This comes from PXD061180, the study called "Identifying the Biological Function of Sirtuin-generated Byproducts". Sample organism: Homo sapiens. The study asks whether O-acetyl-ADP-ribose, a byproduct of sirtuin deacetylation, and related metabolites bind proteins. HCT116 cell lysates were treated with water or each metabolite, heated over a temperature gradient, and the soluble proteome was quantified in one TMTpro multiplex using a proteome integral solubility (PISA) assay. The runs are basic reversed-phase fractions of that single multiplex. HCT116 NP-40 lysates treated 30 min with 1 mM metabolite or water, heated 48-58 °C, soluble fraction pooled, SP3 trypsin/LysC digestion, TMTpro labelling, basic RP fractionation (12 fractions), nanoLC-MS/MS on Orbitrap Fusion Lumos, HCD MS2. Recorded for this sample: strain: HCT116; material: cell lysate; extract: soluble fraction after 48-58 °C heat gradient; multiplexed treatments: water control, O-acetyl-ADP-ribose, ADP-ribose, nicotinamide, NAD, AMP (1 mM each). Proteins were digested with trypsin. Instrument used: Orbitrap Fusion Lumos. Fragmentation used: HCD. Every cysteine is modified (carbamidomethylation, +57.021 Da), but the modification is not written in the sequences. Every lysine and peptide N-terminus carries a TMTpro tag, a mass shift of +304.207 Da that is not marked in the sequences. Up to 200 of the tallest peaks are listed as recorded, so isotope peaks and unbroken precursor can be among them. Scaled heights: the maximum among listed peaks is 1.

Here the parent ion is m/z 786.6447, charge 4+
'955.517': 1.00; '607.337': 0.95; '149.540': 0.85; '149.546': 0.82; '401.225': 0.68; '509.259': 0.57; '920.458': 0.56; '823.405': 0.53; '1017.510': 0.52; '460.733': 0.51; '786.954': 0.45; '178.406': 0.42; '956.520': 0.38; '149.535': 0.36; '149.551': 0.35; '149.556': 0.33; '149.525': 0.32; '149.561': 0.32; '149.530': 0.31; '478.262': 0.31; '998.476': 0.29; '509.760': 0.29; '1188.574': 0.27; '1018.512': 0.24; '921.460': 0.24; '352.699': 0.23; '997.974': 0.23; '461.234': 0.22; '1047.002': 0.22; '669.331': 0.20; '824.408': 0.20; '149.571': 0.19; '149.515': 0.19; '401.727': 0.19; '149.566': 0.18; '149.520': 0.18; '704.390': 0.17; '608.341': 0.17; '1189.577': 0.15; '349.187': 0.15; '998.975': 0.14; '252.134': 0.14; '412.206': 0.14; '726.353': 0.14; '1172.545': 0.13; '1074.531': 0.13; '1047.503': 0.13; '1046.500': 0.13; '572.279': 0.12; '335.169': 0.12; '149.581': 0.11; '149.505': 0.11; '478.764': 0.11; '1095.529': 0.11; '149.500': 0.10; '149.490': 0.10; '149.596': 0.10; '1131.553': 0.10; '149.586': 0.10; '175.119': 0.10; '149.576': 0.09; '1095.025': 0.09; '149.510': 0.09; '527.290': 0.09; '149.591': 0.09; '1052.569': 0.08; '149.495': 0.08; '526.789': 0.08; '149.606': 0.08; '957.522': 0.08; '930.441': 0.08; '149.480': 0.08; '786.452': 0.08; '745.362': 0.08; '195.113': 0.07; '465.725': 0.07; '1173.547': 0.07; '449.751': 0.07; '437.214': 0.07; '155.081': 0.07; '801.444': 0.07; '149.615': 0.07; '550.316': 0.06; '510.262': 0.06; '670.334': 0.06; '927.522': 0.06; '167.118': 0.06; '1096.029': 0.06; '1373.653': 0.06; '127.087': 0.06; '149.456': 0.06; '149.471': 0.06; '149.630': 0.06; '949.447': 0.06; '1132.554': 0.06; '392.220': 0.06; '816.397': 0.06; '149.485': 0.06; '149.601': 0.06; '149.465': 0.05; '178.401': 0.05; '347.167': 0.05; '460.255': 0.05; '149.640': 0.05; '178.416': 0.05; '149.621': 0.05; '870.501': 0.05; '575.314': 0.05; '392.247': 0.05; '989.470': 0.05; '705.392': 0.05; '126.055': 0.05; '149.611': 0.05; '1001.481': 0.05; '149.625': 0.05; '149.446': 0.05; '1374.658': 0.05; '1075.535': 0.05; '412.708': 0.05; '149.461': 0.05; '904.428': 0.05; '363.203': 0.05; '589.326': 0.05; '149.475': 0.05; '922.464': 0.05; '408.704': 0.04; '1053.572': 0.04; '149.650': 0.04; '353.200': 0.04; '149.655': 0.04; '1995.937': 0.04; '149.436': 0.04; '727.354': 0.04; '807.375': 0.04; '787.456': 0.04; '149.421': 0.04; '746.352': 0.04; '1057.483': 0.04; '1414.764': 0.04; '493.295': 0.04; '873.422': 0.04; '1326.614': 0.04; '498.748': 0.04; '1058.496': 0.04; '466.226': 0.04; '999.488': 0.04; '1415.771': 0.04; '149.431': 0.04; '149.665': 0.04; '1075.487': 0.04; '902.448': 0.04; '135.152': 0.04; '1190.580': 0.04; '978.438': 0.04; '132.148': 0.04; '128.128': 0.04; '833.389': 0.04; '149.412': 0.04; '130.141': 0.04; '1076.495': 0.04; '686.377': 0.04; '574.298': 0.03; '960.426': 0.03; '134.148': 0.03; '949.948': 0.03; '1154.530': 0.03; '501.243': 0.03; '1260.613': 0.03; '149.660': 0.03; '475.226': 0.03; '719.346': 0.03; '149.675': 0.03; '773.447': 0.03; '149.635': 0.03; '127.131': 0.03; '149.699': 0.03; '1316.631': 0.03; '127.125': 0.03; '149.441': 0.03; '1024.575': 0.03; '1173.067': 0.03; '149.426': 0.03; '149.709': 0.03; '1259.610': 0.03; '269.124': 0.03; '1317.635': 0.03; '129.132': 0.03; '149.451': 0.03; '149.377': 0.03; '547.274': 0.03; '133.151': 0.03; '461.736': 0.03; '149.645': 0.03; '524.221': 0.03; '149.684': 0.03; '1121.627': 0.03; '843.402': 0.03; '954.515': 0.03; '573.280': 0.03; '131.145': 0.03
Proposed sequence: STGGPPPGPPPPAGGGGGAGGAGGGPPPGPPGAGDR (prob. 99%)
Precursor mass error: -0.3 ppm
Intensity explained: 51%
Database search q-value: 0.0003
Source protein: Far upstream element-binding protein 2 (KHSRP, Q92945)
Position in protein: 5-40
Measured neutral mass: 3142.550 Da
Residues whose order the peaks leave open: P7-G8, P12-A13, G14-A19, G32-A33, G34-D35
Assignments: internal GP-CO = 127.087, reporter = 127.125, reporter = 127.131, reporter = 128.128, reporter = 129.132, reporter = 130.141, reporter = 131.145, reporter = 132.148, reporter = 133.151, reporter = 134.148, reporter = 135.152, internal GP = 155.081, internal PP-CO = 167.118, y1 = 175.119, internal PP = 195.113, internal GPP = 252.134, internal GGGP = 269.124, y7²⁺ = 335.169, y3 = 347.167, internal GPPP = 349.187, internal PPPA = 363.203, b1 = 392.247, y9²⁺ = 412.206, y9²⁺ 13C = 412.708, internal PPAGGG = 437.214, internal PPPPA = 460.255, y10²⁺ = 460.733, y10²⁺ 13C = 461.234, y10²⁺ 13C2 = 461.736, y5 = 475.226, b2 = 493.295, y11²⁺ = 509.259, y11²⁺ 13C = 509.760, y11²⁺ 13C2 = 510.262, b3 = 550.316, y6 = 572.279, y6 13C = 573.280, b4-H2O = 589.326, b4 = 607.337, b4 13C = 608.341, y7 = 669.331, y7 13C = 670.334, b5-H2O = 686.377, b5 = 704.390, b5 13C = 705.392, y8 = 726.353, y8 13C = 727.354, a6 = 773.447, b6 = 801.444, y9 = 823.405, y9 13C = 824.408, y10-H2O = 902.448, y10 = 920.458, y10 13C = 921.460, y10 13C2 = 922.464, a8 = 927.522, y25²⁺ = 949.447, y25²⁺ 13C = 949.948, b8 = 955.517, b8 13C = 956.520, b8 13C2 = 957.522, y26-NH3²⁺ = 989.470, y26²⁺ = 997.974, y26²⁺ 13C = 998.476, y26²⁺ 13C2 = 998.975, y11 = 1017.510, y11 13C = 1018.512, a9 = 1024.575, y27²⁺ = 1046.500, y27²⁺ 13C = 1047.002, y27²⁺ 13C2 = 1047.503, b9 = 1052.569, b9 13C = 1053.572, y12 = 1074.531, y12 13C = 1075.535, y28²⁺ = 1095.025, y28²⁺ 13C = 1095.529, y28²⁺ 13C2 = 1096.029, y13 = 1131.553, y13 13C = 1132.554, y14 = 1188.574, y14 13C = 1189.577, y14 13C2 = 1190.580, y15 = 1259.610, y32-NH3²⁺ = 1260.613, y16 = 1316.631, y16 13C = 1317.635, y17 = 1373.653, y17 13C = 1374.658, b13 = 1414.764, b13 13C = 1415.771